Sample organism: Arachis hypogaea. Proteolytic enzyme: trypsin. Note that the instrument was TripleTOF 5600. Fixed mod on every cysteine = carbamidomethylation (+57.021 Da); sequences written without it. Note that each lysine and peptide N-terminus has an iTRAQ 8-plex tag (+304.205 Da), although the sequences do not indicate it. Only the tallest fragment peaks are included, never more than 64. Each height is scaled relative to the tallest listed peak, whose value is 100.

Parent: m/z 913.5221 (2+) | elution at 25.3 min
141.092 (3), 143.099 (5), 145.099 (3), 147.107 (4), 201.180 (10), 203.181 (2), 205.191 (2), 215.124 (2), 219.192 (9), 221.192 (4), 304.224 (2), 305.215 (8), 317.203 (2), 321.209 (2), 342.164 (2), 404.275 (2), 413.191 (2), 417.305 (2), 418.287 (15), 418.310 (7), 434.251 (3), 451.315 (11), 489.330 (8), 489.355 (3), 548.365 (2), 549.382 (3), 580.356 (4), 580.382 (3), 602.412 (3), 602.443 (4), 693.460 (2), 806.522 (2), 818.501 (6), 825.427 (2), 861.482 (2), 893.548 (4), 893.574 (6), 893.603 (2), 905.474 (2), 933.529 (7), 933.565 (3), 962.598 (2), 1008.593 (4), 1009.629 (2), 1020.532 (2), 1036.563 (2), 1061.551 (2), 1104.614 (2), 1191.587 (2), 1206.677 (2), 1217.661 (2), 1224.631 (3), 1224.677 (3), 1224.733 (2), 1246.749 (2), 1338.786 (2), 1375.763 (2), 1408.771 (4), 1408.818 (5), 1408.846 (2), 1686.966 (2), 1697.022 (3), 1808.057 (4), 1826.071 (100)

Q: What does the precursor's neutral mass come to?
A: Computed: 1825.030 Da. Method: (m/z − 1.00728) × 2.

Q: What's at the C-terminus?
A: Residue: lysine (K).

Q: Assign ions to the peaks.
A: 451.32 (y1); 580.36 (y2); 806.52 (y4); 893.57 (y5); 1008.59 (y6); 1224.68 (y8); 1408.77 (y10); 418.29 (b1); 489.33 (b2); 602.41 (b3); 818.50 (b5); 933.53 (b6); 1020.53 (b7); 1375.76 (b10); 1826.07 (prec)

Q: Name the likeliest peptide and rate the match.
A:
#1 IALTDN(deam)SIIEK (99%)

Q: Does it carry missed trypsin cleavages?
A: None.

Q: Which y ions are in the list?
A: y1, y2, y4, y5, y6, y8 and y10.